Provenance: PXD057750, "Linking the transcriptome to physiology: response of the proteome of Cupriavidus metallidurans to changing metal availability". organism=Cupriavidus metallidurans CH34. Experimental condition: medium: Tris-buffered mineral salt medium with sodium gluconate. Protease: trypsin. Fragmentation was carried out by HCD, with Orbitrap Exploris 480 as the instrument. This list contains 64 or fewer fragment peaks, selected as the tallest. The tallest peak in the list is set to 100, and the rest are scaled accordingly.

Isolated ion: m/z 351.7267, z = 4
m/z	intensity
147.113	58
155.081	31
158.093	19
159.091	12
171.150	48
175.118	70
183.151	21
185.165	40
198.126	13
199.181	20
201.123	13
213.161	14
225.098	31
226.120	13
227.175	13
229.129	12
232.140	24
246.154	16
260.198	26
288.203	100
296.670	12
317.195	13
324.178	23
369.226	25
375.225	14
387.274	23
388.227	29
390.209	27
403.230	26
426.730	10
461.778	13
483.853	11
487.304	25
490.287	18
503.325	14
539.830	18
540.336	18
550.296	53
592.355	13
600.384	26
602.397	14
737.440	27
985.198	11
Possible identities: {"LLVVGK[+57.0215]HLVAAAR": "85%"}
Modified residues: carbamidomethylation on K6; Monoisotopic mass: 1402.8773 Da; Precursor mass error: +0.3 ppm; Cleavages seen: 11 of 12; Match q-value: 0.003; Observed mass: 1402.878 Da
Fragment matches:
175.118 y1+
246.154 y2+
317.195 y3+
388.227 y4+
487.304 y5+
600.384 y6+
737.440 y7+
369.226 y7++
461.778 y8++
490.287 y9++
539.830 y10++
227.175 b2+
158.093 y1-NH3+
229.129 y2-NH3+
199.181 a2+
540.336 y10++ M+1